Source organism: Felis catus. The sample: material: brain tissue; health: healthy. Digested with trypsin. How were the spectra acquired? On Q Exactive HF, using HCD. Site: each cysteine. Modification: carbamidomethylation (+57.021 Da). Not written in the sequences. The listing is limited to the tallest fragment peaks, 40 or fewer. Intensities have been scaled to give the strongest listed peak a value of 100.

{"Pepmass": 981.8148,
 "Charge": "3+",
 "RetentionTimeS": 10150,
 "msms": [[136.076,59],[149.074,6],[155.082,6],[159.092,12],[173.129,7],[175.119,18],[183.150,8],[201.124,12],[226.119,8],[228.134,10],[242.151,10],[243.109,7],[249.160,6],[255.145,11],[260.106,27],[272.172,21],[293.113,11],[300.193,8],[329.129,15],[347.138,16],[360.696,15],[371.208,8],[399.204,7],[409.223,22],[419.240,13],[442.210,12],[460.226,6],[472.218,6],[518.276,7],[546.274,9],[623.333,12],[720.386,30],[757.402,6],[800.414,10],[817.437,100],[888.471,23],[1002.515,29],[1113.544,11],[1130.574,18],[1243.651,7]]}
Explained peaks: y1 +R at 175.119; y2 +P at 272.172; y3 +F at 419.240; y5 +GF at 623.333; y6 +P at 720.386; y6^2+ at 360.696; y7 +P at 817.437; y7^2+ at 409.223; y8 +A at 888.471; y9 +N at 1002.515; y10 +Q at 1130.574; y11 +L at 1243.651; b2 +MQ at 260.106; b3 +S at 347.138; b4 +L at 460.226; y2-NH3 at 255.145; y7-NH3 at 800.414; y10-NH3 at 1113.544; b3-H2O at 329.129; b4-H2O at 442.210; internal PG at 155.082; internal SL-CO at 173.129; internal SL at 201.124; internal VQ at 228.134; internal LQ at 242.151; internal QN at 243.109; internal YE at 293.113; internal SLV at 300.193; internal PPGF at 399.204; internal WGLD at 472.218; internal PPGFF at 546.274; imm(Y) at 136.076; imm(W) at 159.092
Candidate peptides:
1) MQSLVQWGLDSYEYLQNAPPGFFPR | high
Mods: none; Calculated monoisotopic mass: 2942.4061 Da; Precursor mass error: +5.6 ppm; Bonds covered: 13 of 24; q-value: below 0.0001; Protein: MICOS complex subunit (APOO, A0ABI7VXA9); Observed mass: 2942.423 Da; Order not shown by the fragments: M1-Q2, V5-Y14, G21-F22